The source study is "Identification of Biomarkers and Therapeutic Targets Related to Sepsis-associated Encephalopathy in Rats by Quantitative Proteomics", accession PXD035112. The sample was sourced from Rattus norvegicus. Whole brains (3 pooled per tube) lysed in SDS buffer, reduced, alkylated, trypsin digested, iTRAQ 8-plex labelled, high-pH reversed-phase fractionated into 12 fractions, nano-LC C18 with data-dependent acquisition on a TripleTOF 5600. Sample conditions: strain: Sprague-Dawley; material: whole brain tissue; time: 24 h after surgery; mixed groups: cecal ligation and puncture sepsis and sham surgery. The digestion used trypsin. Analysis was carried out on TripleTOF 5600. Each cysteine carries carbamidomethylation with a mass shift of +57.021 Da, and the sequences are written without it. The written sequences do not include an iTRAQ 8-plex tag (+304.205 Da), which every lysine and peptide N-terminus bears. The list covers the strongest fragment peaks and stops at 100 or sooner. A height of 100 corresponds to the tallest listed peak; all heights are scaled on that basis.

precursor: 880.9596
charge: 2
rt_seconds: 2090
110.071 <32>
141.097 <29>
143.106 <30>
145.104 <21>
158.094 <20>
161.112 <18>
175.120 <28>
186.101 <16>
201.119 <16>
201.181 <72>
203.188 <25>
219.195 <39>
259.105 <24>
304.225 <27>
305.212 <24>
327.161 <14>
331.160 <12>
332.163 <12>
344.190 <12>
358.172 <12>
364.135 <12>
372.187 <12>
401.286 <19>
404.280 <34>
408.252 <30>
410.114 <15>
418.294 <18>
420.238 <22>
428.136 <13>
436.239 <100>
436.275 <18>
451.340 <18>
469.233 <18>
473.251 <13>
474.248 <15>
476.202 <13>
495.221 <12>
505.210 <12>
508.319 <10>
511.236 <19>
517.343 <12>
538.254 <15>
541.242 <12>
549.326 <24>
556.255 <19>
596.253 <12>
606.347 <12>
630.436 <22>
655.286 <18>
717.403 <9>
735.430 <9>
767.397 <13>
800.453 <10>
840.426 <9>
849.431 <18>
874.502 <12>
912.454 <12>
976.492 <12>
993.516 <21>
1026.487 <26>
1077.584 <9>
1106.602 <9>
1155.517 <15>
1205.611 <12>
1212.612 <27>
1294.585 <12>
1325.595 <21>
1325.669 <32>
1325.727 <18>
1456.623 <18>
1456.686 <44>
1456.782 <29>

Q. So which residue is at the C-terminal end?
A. Arginine [R].

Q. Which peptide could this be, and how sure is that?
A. MIGENSGLVSYMR
ID confidence: 0.99

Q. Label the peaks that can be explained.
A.
- 1325.669: y12
- 408.252: a1
- 175.120: y1
- 1026.487: y9
- 305.212: tag ion
- 993.516: b7
- 158.094: y1-17
- 556.255: y4
- 849.431: b5
- 538.254: y4-18
- 606.347: b3
- 912.454: y8
- 717.403: b4-18
- 1106.602: b8

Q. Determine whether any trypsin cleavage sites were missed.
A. No, none.

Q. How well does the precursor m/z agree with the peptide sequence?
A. A theoretical m/z of 880.9525 puts the error at +8.1 ppm.

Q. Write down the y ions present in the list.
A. y1, y4, y8, y9 and y12.